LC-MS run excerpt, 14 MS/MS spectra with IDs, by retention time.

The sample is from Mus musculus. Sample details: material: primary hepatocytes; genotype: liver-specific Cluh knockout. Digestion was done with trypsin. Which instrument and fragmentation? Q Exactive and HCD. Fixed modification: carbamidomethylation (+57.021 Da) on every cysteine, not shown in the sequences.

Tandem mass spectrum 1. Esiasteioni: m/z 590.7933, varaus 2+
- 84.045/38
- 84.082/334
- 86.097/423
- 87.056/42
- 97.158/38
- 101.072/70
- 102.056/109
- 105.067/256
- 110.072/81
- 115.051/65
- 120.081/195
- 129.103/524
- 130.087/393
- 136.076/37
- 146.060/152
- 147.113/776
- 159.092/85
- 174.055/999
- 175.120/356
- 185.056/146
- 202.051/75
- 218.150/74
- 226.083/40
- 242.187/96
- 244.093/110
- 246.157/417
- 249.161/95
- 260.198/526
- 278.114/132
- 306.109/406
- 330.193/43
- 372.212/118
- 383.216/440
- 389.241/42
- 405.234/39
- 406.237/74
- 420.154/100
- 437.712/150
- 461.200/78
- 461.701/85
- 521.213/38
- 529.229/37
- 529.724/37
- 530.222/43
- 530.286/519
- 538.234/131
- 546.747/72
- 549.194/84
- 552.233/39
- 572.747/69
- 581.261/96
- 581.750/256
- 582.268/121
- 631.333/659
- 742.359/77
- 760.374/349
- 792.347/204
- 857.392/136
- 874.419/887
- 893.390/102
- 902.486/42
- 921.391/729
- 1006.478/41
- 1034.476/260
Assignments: 147.113 (y1), 921.391 (b7), 260.198 (y2), 129.103 (y1-H2O), 86.097 (immonium L/I), 130.087 (y1-NH3), 84.082 (immonium K-NH3), 1034.476 (b8), 792.347 (b6), 120.081 (immonium F), 372.212 (y3-NH3), 102.056 (immonium E), 893.390 (a7), 242.187 (y2-H2O), 461.701 (b7++ iso1), 461.200 (b7++), 87.056 (immonium N), 389.241 (y3), 1006.478 (a8), 84.045 (immonium E-H2O)
Candidate peptides:
* FNRNMEELK 90%
Precursor error: +1.2 ppm
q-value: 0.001

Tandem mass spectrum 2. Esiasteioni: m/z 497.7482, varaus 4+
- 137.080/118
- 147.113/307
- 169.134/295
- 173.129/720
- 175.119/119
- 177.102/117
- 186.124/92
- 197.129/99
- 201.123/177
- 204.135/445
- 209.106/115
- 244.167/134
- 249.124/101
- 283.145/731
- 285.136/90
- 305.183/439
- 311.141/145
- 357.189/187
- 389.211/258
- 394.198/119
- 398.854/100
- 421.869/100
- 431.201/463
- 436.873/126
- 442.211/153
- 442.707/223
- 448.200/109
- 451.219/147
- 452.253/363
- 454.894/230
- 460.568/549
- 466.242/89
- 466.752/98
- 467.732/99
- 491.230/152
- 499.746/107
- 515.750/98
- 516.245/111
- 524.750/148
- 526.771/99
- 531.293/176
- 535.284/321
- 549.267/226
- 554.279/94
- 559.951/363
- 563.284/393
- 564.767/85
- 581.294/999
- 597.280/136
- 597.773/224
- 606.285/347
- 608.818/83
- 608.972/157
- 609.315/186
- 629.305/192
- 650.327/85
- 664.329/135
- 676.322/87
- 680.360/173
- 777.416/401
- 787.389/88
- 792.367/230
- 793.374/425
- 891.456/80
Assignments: 581.294 (y5), 283.145 (a2), 204.135 (y2), 305.183 (y3), 777.416 (y7), 563.284 (y5-H2O), 452.253 (y4), 559.951 (y14+++), 606.285 (b9++), 147.113 (y1), 169.134 (internal PV-CO), 389.211 (y7++), 549.267 (b8++), 597.773 (b9-NH3++), 680.360 (y6), 608.972 (y15+++), 311.141 (b2), 597.280 (b9-H2O++), 436.873 (b10+++), 448.200 (b3), 249.124 (internal FT), 197.129 (internal PV), 186.124 (y2-H2O), 285.136 (internal FH), 891.456 (y8)
Candidate peptides:
* YFHSRDYKNPVEFTGK 99%
Precursor error: +2.5 ppm
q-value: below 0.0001

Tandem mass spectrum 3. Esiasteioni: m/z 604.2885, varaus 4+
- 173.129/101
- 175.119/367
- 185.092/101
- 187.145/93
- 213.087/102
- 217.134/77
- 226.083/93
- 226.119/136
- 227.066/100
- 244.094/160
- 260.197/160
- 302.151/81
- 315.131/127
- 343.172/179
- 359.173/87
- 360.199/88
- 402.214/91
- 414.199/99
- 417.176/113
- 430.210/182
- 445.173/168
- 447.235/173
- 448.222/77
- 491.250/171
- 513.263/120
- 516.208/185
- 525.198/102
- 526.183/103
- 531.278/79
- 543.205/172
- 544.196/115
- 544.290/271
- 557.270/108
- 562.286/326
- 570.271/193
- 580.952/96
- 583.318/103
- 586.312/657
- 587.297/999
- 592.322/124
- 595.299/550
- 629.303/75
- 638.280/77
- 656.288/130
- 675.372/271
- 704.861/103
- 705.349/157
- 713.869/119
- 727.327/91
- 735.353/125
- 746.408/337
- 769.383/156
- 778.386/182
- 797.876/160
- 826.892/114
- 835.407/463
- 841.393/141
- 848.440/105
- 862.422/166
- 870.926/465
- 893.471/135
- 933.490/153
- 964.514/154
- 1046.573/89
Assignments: 870.926 (y15++), 835.407 (y14++), 778.386 (y13++), 543.205 (b5-H2O), 260.197 (y2), 705.349 (y12-NH3++), 769.383 (y13-H2O++), 933.490 (y8), 656.288 (b6-H2O), 315.131 (internal ANE), 592.322 (y10++), 713.869 (y12++), 826.892 (y14-NH3++), 557.270 (y14+++), 704.861 (y12-H2O++), 583.318 (y10-H2O++), 213.087 (b2-NH3), 580.952 (y15+++), 727.327 (b7-H2O), 1046.573 (y9)
Candidate peptides:
* QTEDSLANEQDHLASKEEELK 90%
Precursor error: +0.2 ppm
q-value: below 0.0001

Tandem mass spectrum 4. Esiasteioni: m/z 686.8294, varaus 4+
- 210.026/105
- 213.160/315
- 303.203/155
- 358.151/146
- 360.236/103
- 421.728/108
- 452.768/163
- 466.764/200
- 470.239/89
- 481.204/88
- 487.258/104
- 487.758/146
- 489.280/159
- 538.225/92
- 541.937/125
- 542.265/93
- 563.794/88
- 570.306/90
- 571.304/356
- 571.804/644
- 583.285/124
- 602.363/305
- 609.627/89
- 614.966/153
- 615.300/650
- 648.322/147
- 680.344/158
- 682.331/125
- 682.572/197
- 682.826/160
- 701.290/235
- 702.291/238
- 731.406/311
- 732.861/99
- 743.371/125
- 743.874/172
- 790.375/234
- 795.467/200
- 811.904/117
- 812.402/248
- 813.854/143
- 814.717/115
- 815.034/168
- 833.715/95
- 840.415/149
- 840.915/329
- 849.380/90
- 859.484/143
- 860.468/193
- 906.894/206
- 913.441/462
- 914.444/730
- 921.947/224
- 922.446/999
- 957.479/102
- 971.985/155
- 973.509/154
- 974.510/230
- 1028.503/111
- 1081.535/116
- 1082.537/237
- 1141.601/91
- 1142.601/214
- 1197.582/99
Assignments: 790.375 (b13++), 906.894 (y17++), 466.764 (b7++), 795.467 (b6), 682.572 (prec-NH3++++), 682.826 (prec-NH3++++ iso1), 303.203 (y3), 813.854 (y16++), 682.331 (prec-H2O++++), 583.285 (y11++), 1028.503 (y10), 732.861 (b12++), 833.715 (b22+++)
Candidate peptides:
* LRQFHLHWGSSDDHGSEHTVDGVK 90%
Precursor error: +1.2 ppm
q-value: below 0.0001
Probable second peptide in the scan: IVYGHLDDPANQEIERGK, charge 3, m/z 685.35; its peaks: 213.160 (b2), 360.236 (y3), 489.280 (y4), 570.306 (b5), 602.363 (y5), 731.406 (y6), 913.441 (b8), 973.509 (y8), 1081.535 (b10), 1141.601 (y10)

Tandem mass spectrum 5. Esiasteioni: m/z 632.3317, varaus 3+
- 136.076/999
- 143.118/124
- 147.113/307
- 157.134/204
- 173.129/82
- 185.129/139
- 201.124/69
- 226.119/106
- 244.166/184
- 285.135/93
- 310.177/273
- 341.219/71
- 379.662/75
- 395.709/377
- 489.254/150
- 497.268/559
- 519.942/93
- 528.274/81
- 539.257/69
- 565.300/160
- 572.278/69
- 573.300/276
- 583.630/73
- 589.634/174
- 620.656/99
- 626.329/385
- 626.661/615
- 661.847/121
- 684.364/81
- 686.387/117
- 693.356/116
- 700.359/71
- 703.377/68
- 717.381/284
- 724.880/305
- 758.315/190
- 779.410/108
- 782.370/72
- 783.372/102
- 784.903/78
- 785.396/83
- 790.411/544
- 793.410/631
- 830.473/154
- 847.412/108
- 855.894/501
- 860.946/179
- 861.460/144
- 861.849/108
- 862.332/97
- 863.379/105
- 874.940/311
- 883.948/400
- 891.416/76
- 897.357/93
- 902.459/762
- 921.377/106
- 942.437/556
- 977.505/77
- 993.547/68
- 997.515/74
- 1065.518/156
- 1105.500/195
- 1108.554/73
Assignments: 136.076 (immonium Y), 902.459 (b8), 793.410 (b13++), 626.661 (prec-NH3+++), 497.268 (y7++), 626.329 (prec-H2O+++), 874.940 (b14++), 147.113 (y1), 724.880 (b12++), 717.381 (y5), 573.300 (b5), 310.177 (y2), 1065.518 (b9), 830.473 (y6), 661.847 (y10++), 686.387 (b6), 173.129 (a2), 784.903 (b13-NH3++), 1108.554 (y8), 700.359 (y5-NH3), 201.124 (b2)
Candidate peptides:
* LSRTDLTDYLNRHYK 99%
Precursor error: +1.9 ppm
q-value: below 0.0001

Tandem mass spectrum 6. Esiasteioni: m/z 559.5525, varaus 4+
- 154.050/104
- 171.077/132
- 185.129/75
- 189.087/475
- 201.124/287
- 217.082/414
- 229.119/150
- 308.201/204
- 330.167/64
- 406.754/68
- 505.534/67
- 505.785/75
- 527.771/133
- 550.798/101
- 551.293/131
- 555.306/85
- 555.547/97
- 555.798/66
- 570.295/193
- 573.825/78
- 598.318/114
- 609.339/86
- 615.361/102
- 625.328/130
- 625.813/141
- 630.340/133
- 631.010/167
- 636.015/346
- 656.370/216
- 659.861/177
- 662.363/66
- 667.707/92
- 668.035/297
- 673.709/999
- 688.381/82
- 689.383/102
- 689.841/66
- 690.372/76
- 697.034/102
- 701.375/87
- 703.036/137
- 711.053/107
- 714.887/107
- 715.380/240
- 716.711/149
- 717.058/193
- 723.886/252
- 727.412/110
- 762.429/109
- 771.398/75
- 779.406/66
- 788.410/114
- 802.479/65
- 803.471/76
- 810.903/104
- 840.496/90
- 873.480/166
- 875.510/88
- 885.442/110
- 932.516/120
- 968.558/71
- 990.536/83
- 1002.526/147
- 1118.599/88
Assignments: 673.709 (y16+++), 189.087 (a2), 217.082 (b2), 636.015 (y15+++), 308.201 (y5++), 570.295 (y9++), 873.480 (y7), 1002.526 (y8), 625.813 (y10-NH3++), 598.318 (y14+++), 727.412 (b6), 810.903 (b13++), 697.034 (b17+++), 840.496 (b7), 505.785 (y16++++ iso1), 968.558 (b8), 505.534 (y16++++), 689.841 (y11-NH3++), 330.167 (b3)
Candidate peptides:
* SELLRQLQQHEEELRAQK 99%
Precursor error: +1.9 ppm
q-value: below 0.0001

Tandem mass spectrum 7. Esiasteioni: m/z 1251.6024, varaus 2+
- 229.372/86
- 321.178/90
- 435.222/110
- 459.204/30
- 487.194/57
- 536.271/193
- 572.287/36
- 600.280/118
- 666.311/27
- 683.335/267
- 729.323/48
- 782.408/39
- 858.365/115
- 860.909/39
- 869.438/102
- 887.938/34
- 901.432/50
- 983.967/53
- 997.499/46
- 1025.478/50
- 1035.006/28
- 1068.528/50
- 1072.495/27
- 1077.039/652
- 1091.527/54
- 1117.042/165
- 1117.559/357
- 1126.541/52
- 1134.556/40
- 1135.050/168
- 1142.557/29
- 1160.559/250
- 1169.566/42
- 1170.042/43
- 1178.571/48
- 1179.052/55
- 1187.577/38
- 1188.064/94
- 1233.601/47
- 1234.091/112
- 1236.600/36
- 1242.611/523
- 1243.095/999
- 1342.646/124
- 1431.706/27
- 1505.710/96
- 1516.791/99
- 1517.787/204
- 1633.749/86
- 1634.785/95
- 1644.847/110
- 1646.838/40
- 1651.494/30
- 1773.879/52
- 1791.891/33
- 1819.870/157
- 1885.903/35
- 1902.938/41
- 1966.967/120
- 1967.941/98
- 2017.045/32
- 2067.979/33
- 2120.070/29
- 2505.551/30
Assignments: 1243.095 (prec-NH3++), 1077.039 (y19++), 1242.611 (prec-H2O++), 683.335 (y6), 1160.559 (y10), 536.271 (y5), 1135.050 (b20++), 1819.870 (b16), 1342.646 (b12), 1966.967 (b17), 600.280 (b5), 858.365 (b7), 1644.847 (y15), 435.222 (y4), 869.438 (y8), 1505.710 (b13), 321.178 (y3), 1633.749 (b14), 487.194 (b4), 1091.527 (b19++), 983.967 (b17++), 1773.879 (y16), 901.432 (b16-H2O++), 1025.478 (b18-H2O++), 1068.528 (y19-NH3++), 729.323 (b6), 997.499 (y9), 1170.042 (b21-NH3++), 1169.566 (y21-NH3++), 1902.938 (y17), 1134.556 (y20++), 782.408 (y7), 860.909 (b15++), 572.287 (a5), 1885.903 (y17-NH3), 2067.979 (b18), 459.204 (a4), 1142.557 (y10-H2O), 1431.706 (y13), 666.311 (y6-NH3)
Candidate peptides:
* FSDHIEEGRASIYQSVFTNSSK 99%
Precursor error: +3.2 ppm
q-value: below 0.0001

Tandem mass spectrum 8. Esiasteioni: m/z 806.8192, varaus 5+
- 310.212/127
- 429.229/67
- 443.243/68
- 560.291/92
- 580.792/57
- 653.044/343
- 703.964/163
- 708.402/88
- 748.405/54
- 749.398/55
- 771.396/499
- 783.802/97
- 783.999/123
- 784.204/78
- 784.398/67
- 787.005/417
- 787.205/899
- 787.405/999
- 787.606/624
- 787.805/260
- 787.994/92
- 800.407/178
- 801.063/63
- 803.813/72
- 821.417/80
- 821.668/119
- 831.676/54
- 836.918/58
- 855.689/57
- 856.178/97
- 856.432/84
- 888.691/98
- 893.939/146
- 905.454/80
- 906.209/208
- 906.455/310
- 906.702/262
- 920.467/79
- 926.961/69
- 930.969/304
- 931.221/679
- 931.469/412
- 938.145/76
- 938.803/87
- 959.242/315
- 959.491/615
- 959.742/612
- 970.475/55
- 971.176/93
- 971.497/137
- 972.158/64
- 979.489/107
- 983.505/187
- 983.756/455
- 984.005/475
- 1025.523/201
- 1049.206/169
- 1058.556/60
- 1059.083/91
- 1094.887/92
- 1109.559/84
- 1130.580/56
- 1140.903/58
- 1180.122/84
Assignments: 787.405 (y34^5 iso2), 787.205 (y34^5 iso1), 787.606 (y34^5 iso3), 771.396 (y13++), 787.005 (y34^5), 1025.523 (y26+++), 1049.206 (y27+++), 893.939 (y15++), 310.212 (b3), 971.176 (y25+++), 1094.887 (y28+++), 560.291 (b10++), 708.402 (y6), 938.145 (y24+++), 443.243 (b8++), 1058.556 (b19++), 836.918 (y14++)
Candidate peptides:
* VPLVAMHHAYVVTERIEGIQNMPNVRDHDASVYLR 90%
Precursor error: +3.2 ppm
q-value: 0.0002

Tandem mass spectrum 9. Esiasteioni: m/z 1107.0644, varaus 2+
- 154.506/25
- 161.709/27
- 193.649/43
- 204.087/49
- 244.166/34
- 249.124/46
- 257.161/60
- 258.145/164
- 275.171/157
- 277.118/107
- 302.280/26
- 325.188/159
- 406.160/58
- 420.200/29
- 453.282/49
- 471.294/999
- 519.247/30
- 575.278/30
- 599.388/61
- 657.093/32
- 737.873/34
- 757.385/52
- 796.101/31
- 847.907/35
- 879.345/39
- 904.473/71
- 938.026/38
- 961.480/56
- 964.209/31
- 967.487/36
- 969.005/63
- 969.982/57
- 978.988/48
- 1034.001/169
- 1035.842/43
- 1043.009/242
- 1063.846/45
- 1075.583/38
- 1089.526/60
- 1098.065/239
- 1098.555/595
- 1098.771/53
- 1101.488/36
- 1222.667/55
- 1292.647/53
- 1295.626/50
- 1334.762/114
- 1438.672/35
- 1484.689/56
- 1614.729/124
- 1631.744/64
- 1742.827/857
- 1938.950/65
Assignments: 471.294 (y4), 1742.827 (b14), 1098.555 (prec-NH3++), 1098.065 (prec-H2O++), 1034.001 (b17++), 258.145 (y2-NH3), 325.188 (internal PVQ), 275.171 (y2), 1614.729 (b13), 1334.762 (y11), 277.118 (b2), 904.473 (y15++), 1938.950 (b16), 969.005 (y16++), 599.388 (y5), 257.161 (y2-H2O), 406.160 (b3), 969.982 (b16++), 453.282 (y4-H2O), 249.124 (a2), 519.247 (b4)
Candidate peptides:
* FEELNMDLFRSTMKPVQK 99%
Precursor error: +5.5 ppm
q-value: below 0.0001

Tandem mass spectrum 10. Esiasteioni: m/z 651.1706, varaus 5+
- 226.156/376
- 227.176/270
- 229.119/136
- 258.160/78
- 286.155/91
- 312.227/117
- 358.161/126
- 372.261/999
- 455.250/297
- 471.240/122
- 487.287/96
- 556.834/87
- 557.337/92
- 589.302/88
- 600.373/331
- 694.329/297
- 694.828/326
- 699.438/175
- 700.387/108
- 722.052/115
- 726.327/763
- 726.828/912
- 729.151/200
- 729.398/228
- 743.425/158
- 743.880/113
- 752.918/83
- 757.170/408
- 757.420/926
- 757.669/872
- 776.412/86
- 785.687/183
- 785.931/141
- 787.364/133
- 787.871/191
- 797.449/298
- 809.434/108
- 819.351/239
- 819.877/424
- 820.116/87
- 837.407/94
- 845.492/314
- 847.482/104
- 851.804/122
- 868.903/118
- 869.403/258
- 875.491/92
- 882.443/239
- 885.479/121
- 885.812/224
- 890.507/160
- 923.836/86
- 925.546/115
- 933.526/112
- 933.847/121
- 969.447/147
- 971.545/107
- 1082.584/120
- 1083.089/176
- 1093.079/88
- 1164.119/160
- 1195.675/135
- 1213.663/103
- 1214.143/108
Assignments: 372.261 (y3), 600.373 (y5), 845.492 (y7-NH3), 797.449 (b21+++), 227.176 (b2), 699.438 (y6), 1195.675 (b21++), 358.161 (internal LDE), 851.804 (b22+++), 971.545 (y25+++), 487.287 (y4), 875.491 (y15++)
Candidate peptides:
* IILDELVQRGHEVTVLRPSAYYVLDPKK 90%
Precursor error: +2.7 ppm
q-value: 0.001

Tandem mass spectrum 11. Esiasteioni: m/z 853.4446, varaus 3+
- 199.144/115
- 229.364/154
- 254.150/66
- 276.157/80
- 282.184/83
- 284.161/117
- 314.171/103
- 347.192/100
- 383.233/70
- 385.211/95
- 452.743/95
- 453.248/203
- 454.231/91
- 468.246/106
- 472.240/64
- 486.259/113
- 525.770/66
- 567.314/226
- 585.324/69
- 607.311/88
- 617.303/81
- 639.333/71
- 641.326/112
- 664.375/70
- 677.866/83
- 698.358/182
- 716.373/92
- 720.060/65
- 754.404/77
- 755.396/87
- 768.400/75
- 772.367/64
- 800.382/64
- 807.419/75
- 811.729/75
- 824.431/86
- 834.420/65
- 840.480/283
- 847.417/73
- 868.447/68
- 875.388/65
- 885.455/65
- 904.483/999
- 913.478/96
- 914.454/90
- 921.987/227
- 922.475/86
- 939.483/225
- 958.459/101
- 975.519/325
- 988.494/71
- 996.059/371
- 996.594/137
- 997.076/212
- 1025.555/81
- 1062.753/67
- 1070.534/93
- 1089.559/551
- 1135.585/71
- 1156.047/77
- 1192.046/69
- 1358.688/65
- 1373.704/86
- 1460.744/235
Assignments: 904.483 (y8), 1089.559 (y10), 975.519 (y9), 840.480 (y8-CH4SO), 1460.744 (y14), 921.987 (y18++), 567.314 (b6-H2O), 698.358 (b7-H2O), 284.161 (internal PSV), 199.144 (b2), 314.171 (b3), 347.192 (y3), 913.478 (y18-NH3++), 452.743 (y8++), 385.211 (b4), 454.231 (b5-H2O), 607.311 (y5), 1373.704 (y13), 276.157 (y2), 585.324 (b6), 472.240 (b5)
Candidate peptides:
* VVDASIMPSVVSGNLNAPTVM[+15.9949]IAEK 99%
Precursor error: -0.5 ppm
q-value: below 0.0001

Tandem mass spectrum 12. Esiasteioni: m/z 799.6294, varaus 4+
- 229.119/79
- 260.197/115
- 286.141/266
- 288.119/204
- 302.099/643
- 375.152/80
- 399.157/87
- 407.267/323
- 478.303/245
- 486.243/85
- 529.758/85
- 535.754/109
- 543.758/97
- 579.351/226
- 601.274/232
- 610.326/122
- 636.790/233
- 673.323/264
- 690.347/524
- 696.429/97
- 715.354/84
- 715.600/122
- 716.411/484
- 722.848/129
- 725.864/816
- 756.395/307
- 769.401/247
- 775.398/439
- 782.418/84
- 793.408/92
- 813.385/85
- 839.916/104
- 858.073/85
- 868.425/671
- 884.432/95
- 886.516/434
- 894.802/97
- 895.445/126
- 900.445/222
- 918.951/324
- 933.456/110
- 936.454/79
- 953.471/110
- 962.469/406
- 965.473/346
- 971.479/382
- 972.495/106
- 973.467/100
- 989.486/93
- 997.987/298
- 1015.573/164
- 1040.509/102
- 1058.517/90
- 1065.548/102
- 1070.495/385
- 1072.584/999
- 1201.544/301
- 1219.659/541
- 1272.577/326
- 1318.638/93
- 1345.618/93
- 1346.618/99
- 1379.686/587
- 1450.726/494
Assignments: 1072.584 (y10), 725.864 (y13++), 868.425 (y16++), 302.099 (b3), 1379.686 (y12), 1219.659 (y11), 690.347 (y12++), 1450.726 (y13), 716.411 (y6), 775.398 (y14++), 886.516 (y8), 962.469 (y18++), 1070.495 (b9), 965.473 (y26+++), 1272.577 (b11), 918.951 (y17++), 407.267 (y3), 1201.544 (b10), 997.987 (y19++), 286.141 (internal GEV), 769.401 (internal PILRCE), 478.303 (y4), 636.790 (b11++), 601.274 (b10++), 579.351 (y5), 288.119 (internal TGE), 1015.573 (y9), 610.326 (y11++), 260.197 (y2), 953.471 (y18-H2O++), 535.754 (b9++), 839.916 (y15++), 989.486 (y19-NH3++), 399.157 (b4), 375.152 (internal STGE), 229.119 (internal EV)
Candidate peptides:
* DADPILRCEMASTGEVACFGEGIHTAFLK 99%
Precursor error: +1.6 ppm
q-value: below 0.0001

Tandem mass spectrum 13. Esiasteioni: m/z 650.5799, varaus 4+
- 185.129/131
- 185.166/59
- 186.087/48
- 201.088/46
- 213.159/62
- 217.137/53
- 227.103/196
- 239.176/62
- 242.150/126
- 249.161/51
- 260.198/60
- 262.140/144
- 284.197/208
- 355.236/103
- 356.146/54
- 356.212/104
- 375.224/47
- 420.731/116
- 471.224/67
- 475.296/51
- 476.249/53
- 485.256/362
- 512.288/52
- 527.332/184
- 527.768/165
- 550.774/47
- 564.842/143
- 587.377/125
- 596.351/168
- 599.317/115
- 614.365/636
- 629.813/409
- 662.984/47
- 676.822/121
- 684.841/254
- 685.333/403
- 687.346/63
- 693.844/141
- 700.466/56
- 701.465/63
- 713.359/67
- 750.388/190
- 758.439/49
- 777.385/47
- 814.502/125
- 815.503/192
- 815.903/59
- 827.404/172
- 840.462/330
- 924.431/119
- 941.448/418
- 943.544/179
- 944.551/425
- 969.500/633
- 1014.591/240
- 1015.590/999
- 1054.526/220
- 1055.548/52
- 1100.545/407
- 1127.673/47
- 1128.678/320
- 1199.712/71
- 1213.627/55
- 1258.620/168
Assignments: 614.365 (b6), 969.500 (b9), 941.448 (y8), 629.813 (y11++), 1100.545 (b10), 685.333 (y12-NH3++), 485.256 (b9++), 840.462 (b8), 684.841 (y12-H2O++), 1054.526 (y9), 227.103 (internal PE), 750.388 (y13++), 527.332 (b5), 827.404 (y7), 596.351 (b6-H2O), 1258.620 (y11), 527.768 (y9++), 262.140 (y2), 693.844 (y12++), 242.150 (internal LQ), 420.731 (b8++), 599.317 (y5), 356.212 (b7++), 471.224 (y8++), 713.359 (y6), 815.903 (y14++), 1213.627 (b11), 356.146 (internal PEE), 476.249 (b9-H2O++), 512.288 (y4), 186.087 (internal QG), 375.224 (y3), 550.774 (b10++)
Candidate peptides:
* SLRAVSPEEMLQGFLNNNSHLDK 99%
Precursor error: +1.7 ppm
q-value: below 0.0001

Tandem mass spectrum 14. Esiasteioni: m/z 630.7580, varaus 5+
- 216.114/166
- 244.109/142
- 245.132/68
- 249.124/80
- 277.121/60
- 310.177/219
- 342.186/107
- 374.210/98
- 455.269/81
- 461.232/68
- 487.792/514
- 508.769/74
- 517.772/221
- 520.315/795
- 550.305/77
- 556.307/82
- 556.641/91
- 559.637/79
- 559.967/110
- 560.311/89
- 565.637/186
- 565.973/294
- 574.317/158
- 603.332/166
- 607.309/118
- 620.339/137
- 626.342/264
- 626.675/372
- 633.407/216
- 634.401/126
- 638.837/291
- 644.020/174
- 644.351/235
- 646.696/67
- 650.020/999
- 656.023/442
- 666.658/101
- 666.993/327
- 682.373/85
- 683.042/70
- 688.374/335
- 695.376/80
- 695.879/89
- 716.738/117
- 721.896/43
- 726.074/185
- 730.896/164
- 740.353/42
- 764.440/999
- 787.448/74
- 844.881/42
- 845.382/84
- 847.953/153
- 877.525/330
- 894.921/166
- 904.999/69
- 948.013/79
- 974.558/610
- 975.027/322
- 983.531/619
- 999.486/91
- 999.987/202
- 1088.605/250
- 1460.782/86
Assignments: 764.440 (y6), 520.315 (y4), 983.531 (b18++), 487.792 (y8++), 656.023 (b18+++), 688.374 (b19+++), 877.525 (y7), 975.027 (b18-NH3++), 565.973 (b15+++ iso1), 638.837 (b11++), 1088.605 (b20++), 517.772 (b9++), 310.177 (y2), 633.407 (y5), 565.637 (b15+++), 726.074 (b20+++), 603.332 (b16+++), 730.896 (b13++), 574.317 (b10++), 847.953 (b15++), 342.186 (internal PIM), 374.210 (y6-NH3++), 695.879 (b12++ iso1), 1460.782 (b13), 455.269 (internal LPIM), 695.376 (b12++), 948.013 (b17++), 508.769 (b9-H2O++), 461.232 (b8++), 245.132 (internal IM), 721.896 (b13-H2O++)
Candidate peptides:
* EALHERANLLEIAPHLSAPLPIMLPLYK 99%
Precursor error: +2.1 ppm
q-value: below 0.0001